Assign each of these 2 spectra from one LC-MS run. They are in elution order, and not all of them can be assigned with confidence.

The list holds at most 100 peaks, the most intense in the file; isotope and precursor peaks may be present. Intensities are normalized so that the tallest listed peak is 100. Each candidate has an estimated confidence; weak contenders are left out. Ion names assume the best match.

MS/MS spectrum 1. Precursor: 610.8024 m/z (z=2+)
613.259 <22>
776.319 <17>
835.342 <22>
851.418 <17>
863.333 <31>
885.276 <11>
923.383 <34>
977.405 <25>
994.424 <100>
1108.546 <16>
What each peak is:
- 613.259: y5
- 776.319: y6
- 923.383: y7
- 994.424: y8
- 977.405: y8-17
Peptide: LIAFYDDNHI (0.90)

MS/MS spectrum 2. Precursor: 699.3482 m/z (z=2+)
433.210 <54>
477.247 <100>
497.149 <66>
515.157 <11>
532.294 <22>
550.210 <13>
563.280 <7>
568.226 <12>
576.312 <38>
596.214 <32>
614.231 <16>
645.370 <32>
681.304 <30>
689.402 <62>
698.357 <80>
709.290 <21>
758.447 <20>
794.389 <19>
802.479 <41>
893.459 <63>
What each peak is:
- 477.247: y5
- 576.312: y6
- 689.402: y7
- 802.479: y8
- 497.149: b4
- 596.214: b5
- 709.290: b6
- 568.226: a5
- 681.304: a6
Peptide: DIDEVILVGGSTR and an aluminium ion in place of three protons (+23.958 Da), position not fixed by the fragments (0.40); alternatively something unlisted (0.60)

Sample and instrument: Sample origin: Arabidopsis thaliana. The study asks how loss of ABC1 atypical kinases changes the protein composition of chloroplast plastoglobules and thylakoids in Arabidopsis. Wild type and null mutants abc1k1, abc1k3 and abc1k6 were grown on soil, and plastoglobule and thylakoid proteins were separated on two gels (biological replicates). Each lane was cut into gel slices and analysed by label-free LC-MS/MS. Sample conditions: strain: Col-0; time: 2.5 weeks growth; medium: soil, 16 hour photoperiod. The digestion used trypsin. The instrument in this experiment was Q Exactive.